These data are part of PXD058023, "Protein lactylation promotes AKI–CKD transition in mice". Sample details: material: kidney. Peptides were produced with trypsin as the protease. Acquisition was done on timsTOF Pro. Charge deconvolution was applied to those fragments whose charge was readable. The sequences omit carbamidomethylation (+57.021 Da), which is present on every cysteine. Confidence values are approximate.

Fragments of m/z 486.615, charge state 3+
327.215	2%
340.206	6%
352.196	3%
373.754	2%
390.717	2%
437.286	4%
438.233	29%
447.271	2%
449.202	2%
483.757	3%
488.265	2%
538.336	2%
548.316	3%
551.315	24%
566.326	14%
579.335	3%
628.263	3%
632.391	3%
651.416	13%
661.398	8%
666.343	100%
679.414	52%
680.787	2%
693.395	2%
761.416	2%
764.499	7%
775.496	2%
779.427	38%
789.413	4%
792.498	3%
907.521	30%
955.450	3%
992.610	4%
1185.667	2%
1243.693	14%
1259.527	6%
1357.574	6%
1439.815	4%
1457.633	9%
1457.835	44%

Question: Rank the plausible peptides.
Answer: TIHK(hib)IIDLGYAK - highly likely

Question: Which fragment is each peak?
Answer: 340.206 = b5(2+), 352.196 = b3, 438.233 = y4, 449.202 = internal DLGY, 538.336 = a4, 548.316 = b4-H2O, 551.315 = y5, 566.326 = b4, 651.416 = a5, 661.398 = b5-H2O, 666.343 = y6, 679.414 = b5, 761.416 = y7-H2O, 764.499 = a6, 779.427 = y7, 792.498 = b6, 907.521 = b7, 1243.693 = y10, 1457.835 = p